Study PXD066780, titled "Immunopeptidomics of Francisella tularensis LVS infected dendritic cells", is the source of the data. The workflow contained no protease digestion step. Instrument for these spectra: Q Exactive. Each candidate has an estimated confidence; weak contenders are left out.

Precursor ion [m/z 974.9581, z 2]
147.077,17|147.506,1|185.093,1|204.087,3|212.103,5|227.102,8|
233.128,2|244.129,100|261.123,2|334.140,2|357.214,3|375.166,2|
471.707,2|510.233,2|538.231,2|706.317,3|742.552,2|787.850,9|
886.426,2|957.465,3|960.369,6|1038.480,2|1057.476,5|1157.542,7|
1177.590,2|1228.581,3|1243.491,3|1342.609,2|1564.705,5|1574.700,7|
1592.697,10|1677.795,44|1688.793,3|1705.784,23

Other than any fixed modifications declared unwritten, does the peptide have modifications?
None.

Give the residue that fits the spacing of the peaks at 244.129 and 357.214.
The separation is 113.085, consistent with leucine or isoleucine (L/I) at residue mass 113.084.

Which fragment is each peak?
147.077 = y1; 244.129 = y2; 357.214 = y3; 1177.590 = y10; 1688.793 = y14; 261.123 = b2; 375.166 = b3; 538.231 = b4; 1057.476 = b8; 1342.609 = b11; 1592.697 = b13; 1705.784 = b14; 227.102 = y2-17; 1574.700 = b13-18; 787.850 = b13-18^2; 233.128 = a2; 510.233 = a4; 1564.705 = a13; 1677.795 = a14; 185.093 = PS internal; 212.103 = PN internal

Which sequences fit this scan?
YPNYAYREPSTYSLPQ
Posterior probability: 0.99

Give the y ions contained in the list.
y1, y2, y3, y10 and y14.

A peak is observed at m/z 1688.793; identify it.
The ion y14 gives the peak at m/z 1688.793; it corresponds to the last 14 residues (NYAYREPSTYSLPQ), charge 1+.

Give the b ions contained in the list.
b2, b3, b4, b8, b11, b13 and b14.

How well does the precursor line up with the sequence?
Calc. m/z 974.9574, error +0.7 ppm.